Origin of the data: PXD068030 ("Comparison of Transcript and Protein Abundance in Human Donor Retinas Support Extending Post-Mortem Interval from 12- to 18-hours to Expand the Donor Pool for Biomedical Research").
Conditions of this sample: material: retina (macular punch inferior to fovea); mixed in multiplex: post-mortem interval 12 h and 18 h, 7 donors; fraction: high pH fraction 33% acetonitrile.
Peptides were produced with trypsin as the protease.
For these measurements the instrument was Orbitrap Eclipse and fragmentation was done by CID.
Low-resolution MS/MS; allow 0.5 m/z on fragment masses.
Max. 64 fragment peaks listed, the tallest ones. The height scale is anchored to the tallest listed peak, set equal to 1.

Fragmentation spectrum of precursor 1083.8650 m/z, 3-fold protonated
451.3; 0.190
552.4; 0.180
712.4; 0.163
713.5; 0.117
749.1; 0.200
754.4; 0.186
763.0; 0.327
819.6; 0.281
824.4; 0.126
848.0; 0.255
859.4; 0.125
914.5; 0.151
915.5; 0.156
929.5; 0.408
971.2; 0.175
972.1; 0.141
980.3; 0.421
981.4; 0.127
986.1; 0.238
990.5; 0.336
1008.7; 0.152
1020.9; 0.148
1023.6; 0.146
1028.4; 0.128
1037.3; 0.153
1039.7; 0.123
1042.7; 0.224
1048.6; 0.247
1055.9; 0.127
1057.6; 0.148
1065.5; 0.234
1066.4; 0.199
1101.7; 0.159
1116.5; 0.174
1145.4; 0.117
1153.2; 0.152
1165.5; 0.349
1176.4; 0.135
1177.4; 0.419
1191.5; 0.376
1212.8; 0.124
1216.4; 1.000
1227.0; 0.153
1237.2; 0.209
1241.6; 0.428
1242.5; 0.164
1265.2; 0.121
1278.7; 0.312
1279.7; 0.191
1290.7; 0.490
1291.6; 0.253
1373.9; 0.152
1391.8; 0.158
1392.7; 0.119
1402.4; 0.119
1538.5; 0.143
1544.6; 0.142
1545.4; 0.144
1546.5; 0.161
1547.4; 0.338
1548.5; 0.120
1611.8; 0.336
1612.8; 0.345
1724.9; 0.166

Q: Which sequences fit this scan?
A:
#1 [TMTpro]-DYEFMWNPHLGYILTC[Trioxidation]PSNLGTGLR [90%]

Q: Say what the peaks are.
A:
* 1290.7 = b7
* 980.3 = y18²⁺
* 929.5 = b12²⁺
* 990.5 = b5
* 763.0 = b9²⁺
* 819.6 = b10²⁺
* 848.0 = b11²⁺
* 1291.6 = b7 isotope
* 986.1 = b13²⁺
* 1065.5 = y10
* 1042.7 = b14²⁺
* 1066.4 = y10 isotope
* 712.4 = b3
* 914.5 = y9
* 1538.5 = b24²⁺
* 1176.4 = b6
* 859.4 = b4

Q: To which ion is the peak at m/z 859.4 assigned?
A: Assignment for m/z 859.4: b4, i.e. the first 4 residues (DYEF), charge 1+.

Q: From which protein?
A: Creatine kinase B-type (CKB, P12277), residues 268 to 292.

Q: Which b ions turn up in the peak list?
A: b3, b4, b5, b6, b7, b9, b10, b11, b12, b13, b14 and b24.

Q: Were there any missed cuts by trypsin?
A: It has none.